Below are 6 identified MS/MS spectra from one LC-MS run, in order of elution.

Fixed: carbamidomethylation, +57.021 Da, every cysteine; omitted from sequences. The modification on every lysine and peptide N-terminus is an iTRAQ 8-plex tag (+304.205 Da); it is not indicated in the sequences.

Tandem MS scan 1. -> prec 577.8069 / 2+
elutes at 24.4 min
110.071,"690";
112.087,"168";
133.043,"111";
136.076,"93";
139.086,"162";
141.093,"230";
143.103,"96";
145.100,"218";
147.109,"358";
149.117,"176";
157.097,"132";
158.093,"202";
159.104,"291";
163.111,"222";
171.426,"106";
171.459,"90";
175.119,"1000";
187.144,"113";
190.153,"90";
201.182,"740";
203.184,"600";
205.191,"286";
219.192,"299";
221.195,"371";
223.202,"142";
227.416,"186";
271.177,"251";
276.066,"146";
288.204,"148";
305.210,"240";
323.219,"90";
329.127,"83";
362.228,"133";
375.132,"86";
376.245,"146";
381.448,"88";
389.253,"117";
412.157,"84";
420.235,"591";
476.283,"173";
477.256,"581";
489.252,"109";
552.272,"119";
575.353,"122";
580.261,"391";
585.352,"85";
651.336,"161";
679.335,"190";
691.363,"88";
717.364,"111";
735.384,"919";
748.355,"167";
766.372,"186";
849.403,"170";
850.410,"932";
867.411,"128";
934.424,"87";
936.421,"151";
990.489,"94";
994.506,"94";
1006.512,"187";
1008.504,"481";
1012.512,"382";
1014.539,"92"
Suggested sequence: DCVSTIR (confident, 99%)
Explained peaks: 112.087 (immonium R-NH3), 133.043 (immonium C(cam)), 158.093 (y1-NH3), 175.119 (y1), 271.177 (y2-NH3), 288.204 (y2), 305.210 (whole tag), 389.253 (y3), 420.235 (b1), 476.283 (y4), 552.272 (a2), 575.353 (y5), 651.336 (a3), 679.335 (b3), 717.364 (y6-H2O), 735.384 (y6), 748.355 (b4-H2O), 766.372 (b4), 849.403 (b5-H2O), 867.411 (b5)

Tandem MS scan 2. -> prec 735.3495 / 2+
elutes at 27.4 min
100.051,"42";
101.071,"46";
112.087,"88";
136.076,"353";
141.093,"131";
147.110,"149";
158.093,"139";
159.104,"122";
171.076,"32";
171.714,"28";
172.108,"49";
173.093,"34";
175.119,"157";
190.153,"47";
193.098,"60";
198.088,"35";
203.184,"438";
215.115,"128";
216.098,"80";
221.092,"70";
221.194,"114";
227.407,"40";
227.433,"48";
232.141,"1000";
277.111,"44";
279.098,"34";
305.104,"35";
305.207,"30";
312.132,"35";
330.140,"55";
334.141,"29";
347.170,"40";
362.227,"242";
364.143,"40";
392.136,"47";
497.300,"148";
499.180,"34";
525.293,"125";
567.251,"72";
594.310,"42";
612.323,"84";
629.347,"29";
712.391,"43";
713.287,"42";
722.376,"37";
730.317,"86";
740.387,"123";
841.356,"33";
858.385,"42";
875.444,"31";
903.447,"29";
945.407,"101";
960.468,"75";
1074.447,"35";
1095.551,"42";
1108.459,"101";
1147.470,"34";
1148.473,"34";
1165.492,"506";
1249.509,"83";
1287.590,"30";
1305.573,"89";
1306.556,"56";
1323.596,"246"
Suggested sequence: GYSQYGYDGR (confident, 99%)
Explained peaks: 101.071 (immonium Q), 112.087 (immonium R-NH3), 136.076 (immonium Y), 158.093 (y1-NH3), 175.119 (y1), 193.098 (int. YG-CO), 198.088 (int. SQ-H2O), 215.115 (y2-NH3), 216.098 (int. SQ), 221.092 (int. YG), 232.141 (y2), 279.098 (int. YD), 330.140 (y3-NH3), 347.170 (y3), 362.227 (b1), 497.300 (a2), 499.180 (int. YGYD), 525.293 (b2), 567.251 (y5), 594.310 (b3-H2O), 612.323 (b3), 712.391 (a4), 713.287 (y6-NH3), 722.376 (b4-H2O), 730.317 (y6), 740.387 (b4), 841.356 (y7-NH3), 858.385 (y7), 903.447 (b5), 945.407 (y8), 960.468 (b6), 1108.459 (y9)

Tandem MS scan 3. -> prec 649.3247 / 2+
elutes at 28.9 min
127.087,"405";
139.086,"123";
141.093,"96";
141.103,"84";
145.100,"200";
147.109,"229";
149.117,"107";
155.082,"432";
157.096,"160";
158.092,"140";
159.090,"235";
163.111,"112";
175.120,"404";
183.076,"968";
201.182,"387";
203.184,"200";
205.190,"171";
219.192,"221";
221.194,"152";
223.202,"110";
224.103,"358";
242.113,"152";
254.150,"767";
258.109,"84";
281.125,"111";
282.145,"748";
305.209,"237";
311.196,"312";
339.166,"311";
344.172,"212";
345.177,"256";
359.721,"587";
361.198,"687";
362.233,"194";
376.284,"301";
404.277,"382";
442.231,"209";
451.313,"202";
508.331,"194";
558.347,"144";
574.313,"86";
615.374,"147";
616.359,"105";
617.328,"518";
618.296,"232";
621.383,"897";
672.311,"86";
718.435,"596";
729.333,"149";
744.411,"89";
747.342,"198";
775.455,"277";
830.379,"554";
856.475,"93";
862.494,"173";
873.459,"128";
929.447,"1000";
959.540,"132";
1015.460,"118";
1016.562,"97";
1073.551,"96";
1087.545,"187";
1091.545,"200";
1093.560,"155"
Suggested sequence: VM[Oxidation]EQEWR (confident, 99%)
Explained peaks: 158.092 (y1-NH3), 159.090 (immonium W), 175.120 (y1), 344.172 (y2-NH3), 361.198 (y2), 376.284 (a1), 404.277 (b1), 616.359 (b3-CH4SO), 617.328 (prec-CH4SO^2), 618.296 (y4), 729.333 (y5-H2O), 747.342 (y5), 830.379 (y6-CH4SO), 873.459 (b5-CH4SO)

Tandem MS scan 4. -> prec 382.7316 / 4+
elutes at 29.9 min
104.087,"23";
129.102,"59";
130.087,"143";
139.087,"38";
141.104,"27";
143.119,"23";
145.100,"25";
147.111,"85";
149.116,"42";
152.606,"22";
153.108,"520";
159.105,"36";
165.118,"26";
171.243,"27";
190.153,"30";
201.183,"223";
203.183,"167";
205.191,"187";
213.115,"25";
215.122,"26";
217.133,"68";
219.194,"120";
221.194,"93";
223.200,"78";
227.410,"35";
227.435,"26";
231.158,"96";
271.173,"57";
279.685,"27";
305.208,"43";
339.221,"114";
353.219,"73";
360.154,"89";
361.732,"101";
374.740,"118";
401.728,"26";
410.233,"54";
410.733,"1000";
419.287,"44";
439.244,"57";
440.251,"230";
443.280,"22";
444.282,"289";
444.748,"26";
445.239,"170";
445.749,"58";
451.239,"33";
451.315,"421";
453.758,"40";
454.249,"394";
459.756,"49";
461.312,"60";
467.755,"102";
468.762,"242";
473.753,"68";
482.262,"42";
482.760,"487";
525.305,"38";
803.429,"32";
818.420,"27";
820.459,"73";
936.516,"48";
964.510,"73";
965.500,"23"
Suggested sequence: RPFDSGLK (confident, 99%)
Explained peaks: 231.158 (b1^2), 271.173 (b2-NH3^2), 279.685 (b2^2), 353.219 (b3^2), 360.154 (int. PFD), 401.728 (b4-H2O^2), 410.733 (b4^2), 445.239 (b5-H2O^2), 451.315 (y1), 454.249 (b5^2), 461.312 (b1), 473.753 (b6-H2O^2), 482.760 (b6^2), 803.429 (b4-NH3), 820.459 (b4), 936.516 (a6), 964.510 (b6)

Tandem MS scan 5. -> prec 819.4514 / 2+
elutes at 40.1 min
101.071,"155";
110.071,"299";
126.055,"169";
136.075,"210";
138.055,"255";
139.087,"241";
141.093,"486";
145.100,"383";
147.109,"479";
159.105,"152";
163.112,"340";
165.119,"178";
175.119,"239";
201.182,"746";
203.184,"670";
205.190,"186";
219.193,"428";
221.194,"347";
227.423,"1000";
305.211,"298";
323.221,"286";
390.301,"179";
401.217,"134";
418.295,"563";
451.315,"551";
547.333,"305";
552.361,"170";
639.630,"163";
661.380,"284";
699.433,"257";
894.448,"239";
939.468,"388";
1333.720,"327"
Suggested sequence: LENYDFTK (confident, 98%)
Explained peaks: 136.075 (immonium Y), 305.211 (whole tag), 390.301 (a1), 418.295 (b1), 451.315 (y1), 547.333 (b2), 552.361 (y2), 661.380 (b3), 699.433 (y3), 939.468 (b5)

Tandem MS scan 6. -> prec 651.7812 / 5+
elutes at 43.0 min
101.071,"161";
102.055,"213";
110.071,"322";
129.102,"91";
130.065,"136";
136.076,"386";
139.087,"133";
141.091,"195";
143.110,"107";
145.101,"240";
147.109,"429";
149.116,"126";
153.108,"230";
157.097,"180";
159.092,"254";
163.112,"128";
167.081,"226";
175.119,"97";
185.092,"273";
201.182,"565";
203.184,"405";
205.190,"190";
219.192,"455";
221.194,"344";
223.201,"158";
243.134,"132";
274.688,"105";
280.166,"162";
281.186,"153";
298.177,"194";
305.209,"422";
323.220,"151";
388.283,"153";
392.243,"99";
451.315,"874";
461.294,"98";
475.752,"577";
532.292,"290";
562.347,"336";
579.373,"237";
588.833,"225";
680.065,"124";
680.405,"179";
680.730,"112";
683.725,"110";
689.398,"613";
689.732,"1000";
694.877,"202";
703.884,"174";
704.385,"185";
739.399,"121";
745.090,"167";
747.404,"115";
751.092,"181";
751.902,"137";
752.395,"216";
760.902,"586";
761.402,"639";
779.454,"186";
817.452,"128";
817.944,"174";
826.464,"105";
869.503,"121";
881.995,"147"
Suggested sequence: YNRPDIIETNIKPSILEAQK (confident, 99%)
Explained peaks: 101.071 (immonium Q), 102.055 (immonium E), 136.076 (immonium Y), 280.166 (int. PSI-H2O), 298.177 (int. PSI), 451.315 (y1), 475.752 (b5^2), 532.292 (b6^2), 562.347 (y2-NH3), 579.373 (y2), 588.833 (b7^2), 689.398 (b12^3), 689.732 (b12^3 13C), 694.877 (b9-H2O^2), 703.884 (b9^2), 704.385 (b9^2 13C), 751.902 (b10-H2O^2), 752.395 (b10-NH3^2), 760.902 (b10^2), 761.402 (b10^2 13C), 779.454 (y4), 817.452 (b11^2)

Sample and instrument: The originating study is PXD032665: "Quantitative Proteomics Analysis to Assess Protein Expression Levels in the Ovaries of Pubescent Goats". Species sampled: Capra hircus. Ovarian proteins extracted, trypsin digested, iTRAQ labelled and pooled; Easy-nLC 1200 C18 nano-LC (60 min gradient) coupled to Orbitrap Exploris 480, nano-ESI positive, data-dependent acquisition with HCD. Experimental condition: strain: Anhui white goat; material: ovary; itraq mix: prepubertal and pubertal ovaries. Proteins were subjected to digestion with trypsin.